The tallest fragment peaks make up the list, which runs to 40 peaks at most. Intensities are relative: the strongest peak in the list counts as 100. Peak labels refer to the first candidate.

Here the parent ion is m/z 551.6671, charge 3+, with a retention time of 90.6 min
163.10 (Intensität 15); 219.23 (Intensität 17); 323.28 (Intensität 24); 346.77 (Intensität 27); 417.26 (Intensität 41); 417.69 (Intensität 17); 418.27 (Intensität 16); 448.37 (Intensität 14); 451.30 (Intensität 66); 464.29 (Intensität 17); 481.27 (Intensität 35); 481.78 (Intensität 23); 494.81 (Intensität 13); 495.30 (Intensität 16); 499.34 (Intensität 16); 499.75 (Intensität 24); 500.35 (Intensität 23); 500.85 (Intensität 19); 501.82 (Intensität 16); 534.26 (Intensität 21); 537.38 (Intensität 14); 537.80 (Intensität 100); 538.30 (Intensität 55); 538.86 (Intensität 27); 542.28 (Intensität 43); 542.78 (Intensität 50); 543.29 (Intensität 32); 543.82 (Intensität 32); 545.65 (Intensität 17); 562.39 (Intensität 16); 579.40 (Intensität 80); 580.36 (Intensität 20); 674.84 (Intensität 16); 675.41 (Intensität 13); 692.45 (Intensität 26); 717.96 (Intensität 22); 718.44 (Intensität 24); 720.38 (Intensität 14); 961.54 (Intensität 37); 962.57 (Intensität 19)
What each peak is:
346.77 → y3++
417.26 → b5++
451.30 → y1
481.27 → b6++
537.80 → b7++
545.65 → p-H2O+++
562.39 → y2-NH3
579.40 → y2
580.36 → y2 13C
675.41 → y3-NH3
692.45 → y3
720.38 → b4
961.54 → b6
962.57 → b6 13C
Plausible peptides:
#1 (itraq8)-AMVNLQIQK(itraq8) (confidence 99%)
Mods: an iTRAQ 8-plex tag on the N-terminus and an iTRAQ 8-plex tag on K9
Mass error: -6.6 ppm
Intensity explained: 46%
Cleavages seen: 5 of 8
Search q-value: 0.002
Protein: CDGSH iron-sulfur domain-containing protein 1 (Cisd1, B0K020)
Residues: 43-51
Measured neutral mass: 1651.979 Da
Stretches of unproven order: A1-N4

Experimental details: Source organism: Rattus norvegicus. Sample conditions: strain: Sprague Dawley; material: primary neonatal cardiomyocytes; treatment: anti-Flag immunoprecipitation; medium: DMEM/F12 with 10% fetal bovine serum; mixed conditions: 3 Flag-MEF2A transfected and 3 non-transfected control IPs. The sample was digested using trypsin. Note that the data were acquired on Orbitrap Fusion with CID fragmentation. Expect fragment mass errors of up to 0.5 m/z.